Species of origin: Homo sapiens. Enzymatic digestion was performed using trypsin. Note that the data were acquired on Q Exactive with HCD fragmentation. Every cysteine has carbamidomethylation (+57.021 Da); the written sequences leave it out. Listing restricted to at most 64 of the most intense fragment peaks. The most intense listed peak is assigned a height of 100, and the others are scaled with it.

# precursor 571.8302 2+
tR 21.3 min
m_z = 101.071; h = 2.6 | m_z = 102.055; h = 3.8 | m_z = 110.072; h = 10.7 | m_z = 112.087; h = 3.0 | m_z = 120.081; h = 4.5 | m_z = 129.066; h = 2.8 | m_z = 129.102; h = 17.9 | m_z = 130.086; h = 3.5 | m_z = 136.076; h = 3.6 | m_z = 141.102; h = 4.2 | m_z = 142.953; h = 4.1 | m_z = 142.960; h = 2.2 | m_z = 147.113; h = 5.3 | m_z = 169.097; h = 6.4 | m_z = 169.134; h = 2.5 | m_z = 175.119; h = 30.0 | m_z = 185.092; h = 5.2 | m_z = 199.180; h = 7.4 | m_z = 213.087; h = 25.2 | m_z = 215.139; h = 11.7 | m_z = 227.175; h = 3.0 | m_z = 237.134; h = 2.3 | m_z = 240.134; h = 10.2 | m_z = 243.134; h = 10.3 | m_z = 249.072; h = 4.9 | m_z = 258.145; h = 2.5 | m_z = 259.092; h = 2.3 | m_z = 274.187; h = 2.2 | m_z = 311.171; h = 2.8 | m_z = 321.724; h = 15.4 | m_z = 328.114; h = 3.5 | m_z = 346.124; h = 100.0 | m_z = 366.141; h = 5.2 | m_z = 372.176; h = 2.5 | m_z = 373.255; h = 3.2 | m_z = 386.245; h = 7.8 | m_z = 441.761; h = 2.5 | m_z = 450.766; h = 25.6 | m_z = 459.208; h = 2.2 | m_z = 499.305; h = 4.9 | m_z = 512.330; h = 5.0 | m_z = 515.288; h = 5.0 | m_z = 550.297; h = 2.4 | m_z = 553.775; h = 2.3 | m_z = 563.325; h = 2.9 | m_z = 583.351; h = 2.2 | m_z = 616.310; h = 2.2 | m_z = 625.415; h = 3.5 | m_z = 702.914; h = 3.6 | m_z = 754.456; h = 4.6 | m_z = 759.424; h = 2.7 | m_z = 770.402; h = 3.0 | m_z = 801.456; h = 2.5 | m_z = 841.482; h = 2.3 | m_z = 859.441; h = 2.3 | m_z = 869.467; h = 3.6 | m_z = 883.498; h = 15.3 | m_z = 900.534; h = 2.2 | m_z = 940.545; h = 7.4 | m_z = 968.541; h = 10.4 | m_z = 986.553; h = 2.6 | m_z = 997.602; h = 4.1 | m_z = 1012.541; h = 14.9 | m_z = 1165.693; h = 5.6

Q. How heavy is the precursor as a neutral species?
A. That works out to 1141.646 Da: (m/z − 1.00728) × 2.

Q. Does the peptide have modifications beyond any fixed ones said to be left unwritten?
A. The answer is no.

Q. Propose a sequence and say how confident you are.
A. IEEEIRVVR
Estimated probability: 99%

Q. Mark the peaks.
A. 175.119 is y1, 274.187 is y2, 373.255 is y3, 321.724 is y5(2+), 386.245 is y6(2+), 900.534 is y7, 450.766 is y7(2+), 515.288 is y8(2+), 243.134 is b2, 372.176 is b3, 770.402 is b6, 869.467 is b7, 968.541 is b8, 512.330 is y4-NH3, 625.415 is y5-NH3, 754.456 is y6-NH3, 883.498 is y7-NH3, 441.761 is y7-H2O(2+), 1012.541 is y8-NH3, 215.139 is a2, 841.482 is a7, 940.545 is a8, 102.055 is imm(E), 112.087 is imm(R-NH3)

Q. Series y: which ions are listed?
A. y1, y2, y3, y5, y6, y7 and y8.

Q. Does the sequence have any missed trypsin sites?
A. Cleavage was missed after R6, for a total of 1.